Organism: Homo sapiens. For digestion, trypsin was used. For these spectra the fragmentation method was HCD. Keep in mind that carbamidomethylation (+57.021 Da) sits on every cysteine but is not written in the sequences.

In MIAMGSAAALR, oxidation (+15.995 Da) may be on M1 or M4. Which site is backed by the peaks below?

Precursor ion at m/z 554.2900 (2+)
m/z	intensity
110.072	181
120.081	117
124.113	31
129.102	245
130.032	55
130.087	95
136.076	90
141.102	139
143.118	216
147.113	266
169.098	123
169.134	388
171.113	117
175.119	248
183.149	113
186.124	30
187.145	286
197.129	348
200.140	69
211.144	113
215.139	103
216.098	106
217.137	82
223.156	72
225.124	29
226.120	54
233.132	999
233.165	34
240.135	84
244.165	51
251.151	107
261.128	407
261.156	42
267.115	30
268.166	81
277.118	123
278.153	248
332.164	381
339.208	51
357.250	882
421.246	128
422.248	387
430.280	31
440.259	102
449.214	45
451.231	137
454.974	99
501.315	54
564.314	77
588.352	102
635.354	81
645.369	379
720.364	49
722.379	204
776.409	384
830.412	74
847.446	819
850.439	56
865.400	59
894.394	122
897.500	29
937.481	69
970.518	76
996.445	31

M1 is the site: M(+15.99)IAMGSAAALR. A fit to b2 at 261.128, y8 at 776.409 and y9 at 847.446 is obtained with M1 and not with M4.

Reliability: almost certain, 99%
Peak annotations: y1 = 175.119; b2-CH4SO = 197.129; GSA internal = 216.098; a2 = 233.132; b2 = 261.128; b3-CH4SO = 268.166; b3 = 332.164; y4 = 430.280; y5 = 501.315; y6 = 588.352; y7 = 645.369; y8 = 776.409; y9 = 847.446